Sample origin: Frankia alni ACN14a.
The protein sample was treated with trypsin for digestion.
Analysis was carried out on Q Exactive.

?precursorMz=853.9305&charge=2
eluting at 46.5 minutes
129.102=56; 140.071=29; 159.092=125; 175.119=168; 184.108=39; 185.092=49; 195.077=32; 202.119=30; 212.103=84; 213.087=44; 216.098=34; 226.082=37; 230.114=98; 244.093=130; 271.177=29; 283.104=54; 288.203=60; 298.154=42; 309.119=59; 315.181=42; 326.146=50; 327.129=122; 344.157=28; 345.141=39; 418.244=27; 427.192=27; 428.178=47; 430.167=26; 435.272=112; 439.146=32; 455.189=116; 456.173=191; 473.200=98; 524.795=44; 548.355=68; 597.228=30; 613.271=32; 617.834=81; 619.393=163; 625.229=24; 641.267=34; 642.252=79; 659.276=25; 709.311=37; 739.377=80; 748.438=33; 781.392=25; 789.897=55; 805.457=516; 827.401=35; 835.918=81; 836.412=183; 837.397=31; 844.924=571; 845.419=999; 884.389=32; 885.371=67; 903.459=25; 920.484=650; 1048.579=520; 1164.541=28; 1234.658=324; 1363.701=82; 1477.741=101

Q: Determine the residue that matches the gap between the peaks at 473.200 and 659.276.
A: That is a gap of 186.076, so it matches tryptophan (W) (residue mass 186.079).

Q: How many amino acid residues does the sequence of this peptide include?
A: 14 residues in total.

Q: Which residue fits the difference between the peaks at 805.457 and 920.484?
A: The residue matching the gap of 115.027 is aspartate (D), residue mass 115.027.

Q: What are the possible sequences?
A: QTNEWKDGEALFLR
Confidence: high
Also possible: nothing close

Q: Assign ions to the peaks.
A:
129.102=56 unknown; 140.071=29 unknown; 159.092=125 immonium W; 175.119=168 y1+; 184.108=39 unknown; 185.092=49 unknown; 195.077=32 unknown; 202.119=30 a2+; 212.103=84 b2-H2O+; 213.087=44 b2-NH3+; 216.098=34 int. TN; 226.082=37 int. NE-H2O; 230.114=98 b2+; 244.093=130 int. NE; 271.177=29 y2-NH3+; 283.104=54 unknown; 288.203=60 y2+; 298.154=42 unknown; 309.119=59 unknown; 315.181=42 int. WK; 326.146=50 b3-H2O+; 327.129=122 b3-NH3+; 344.157=28 b3+; 345.141=39 int. TNE; 418.244=27 y3-NH3+; 427.192=27 unknown; 428.178=47 unknown; 430.167=26 unknown; 435.272=112 y3+; 439.146=32 unknown; 455.189=116 b4-H2O+; 456.173=191 b4-NH3+; 473.200=98 b4+; 524.795=44 y9++; 548.355=68 y4+; 597.228=30 unknown; 613.271=32 unknown; 617.834=81 y10++; 619.393=163 y5+; 625.229=24 unknown; 641.267=34 b5-H2O+; 642.252=79 b5-NH3+; 659.276=25 b5+; 709.311=37 unknown; 739.377=80 y12++; 748.438=33 y6+; 781.392=25 y13-NH3++; 789.897=55 y13++; 805.457=516 y7+; 827.401=35 unknown; 835.918=81 unknown; 836.412=183 unknown; 837.397=31 unknown; 844.924=571 precursor-H2O++; 845.419=999 precursor-NH3++; 884.389=32 b7-H2O+; 885.371=67 b7-NH3+; 903.459=25 y8-NH3+; 920.484=650 y8+; 1048.579=520 y9+; 1164.541=28 unknown; 1234.658=324 y10+; 1363.701=82 y11+; 1477.741=101 y12+

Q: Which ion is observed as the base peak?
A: The peak at m/z 845.419 is the ion precursor-NH3++, which here means the whole peptide after loss of ammonia.